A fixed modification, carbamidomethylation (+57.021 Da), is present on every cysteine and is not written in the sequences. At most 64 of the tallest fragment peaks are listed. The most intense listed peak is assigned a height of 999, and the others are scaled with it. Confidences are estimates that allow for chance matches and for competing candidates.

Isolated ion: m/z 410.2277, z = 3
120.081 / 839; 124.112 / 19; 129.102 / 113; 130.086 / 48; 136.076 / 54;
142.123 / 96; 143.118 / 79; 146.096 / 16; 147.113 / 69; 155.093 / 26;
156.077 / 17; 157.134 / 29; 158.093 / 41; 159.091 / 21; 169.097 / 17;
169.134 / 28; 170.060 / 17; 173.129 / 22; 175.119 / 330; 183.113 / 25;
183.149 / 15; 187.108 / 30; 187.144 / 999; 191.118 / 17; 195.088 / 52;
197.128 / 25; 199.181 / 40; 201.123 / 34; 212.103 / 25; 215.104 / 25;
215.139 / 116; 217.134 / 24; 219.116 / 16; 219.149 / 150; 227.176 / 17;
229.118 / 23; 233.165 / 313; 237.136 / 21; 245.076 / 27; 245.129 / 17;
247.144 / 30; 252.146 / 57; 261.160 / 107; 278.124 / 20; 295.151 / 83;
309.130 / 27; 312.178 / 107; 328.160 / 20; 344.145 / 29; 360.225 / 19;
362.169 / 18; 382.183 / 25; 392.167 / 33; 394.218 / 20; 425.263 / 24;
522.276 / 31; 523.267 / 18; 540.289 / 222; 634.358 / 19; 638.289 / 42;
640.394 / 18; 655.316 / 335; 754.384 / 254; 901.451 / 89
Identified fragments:
120.081  immonium F
158.093  y1-NH3
175.119  y1
187.108  internal-VD-CO
187.144  a2
197.128  b2-H2O
199.181  internal-IL-CO
201.123  internal-EV-CO
215.104  internal-VD
215.139  b2
219.149  internal-FV-CO
227.176  internal-IL
229.118  internal-EV
233.165  internal-LF-CO
237.136  internal-VH
245.076  internal-DE
247.144  internal-FV
261.160  internal-LF
295.151  y2-NH3
312.178  y2
328.160  y5^2
344.145  internal-VDE
362.169  internal-FVD
394.218  y3-NH3
522.276  y4-H2O
523.267  y4-NH3
540.289  y4
638.289  y5-NH3
655.316  y5
754.384  y6
901.451  y7
Proposed sequence: TILFVDEVHR (confidence 99%)
Modifications: none
Elemental formula: C56H89N15O16
Share of listed intensity explained: 80%
Bond coverage: 7 of 9
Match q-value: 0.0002
Organism: Treponema denticola
Residues the ladder does not order: T1-I2, E7-V8

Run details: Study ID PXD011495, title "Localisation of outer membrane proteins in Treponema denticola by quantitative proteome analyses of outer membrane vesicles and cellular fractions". The sample was taken from Treponema denticola ATCC 35405. The sample: strain: ATCC 35405. The protein sample was treated with trypsin for digestion. The instrument was Q Exactive.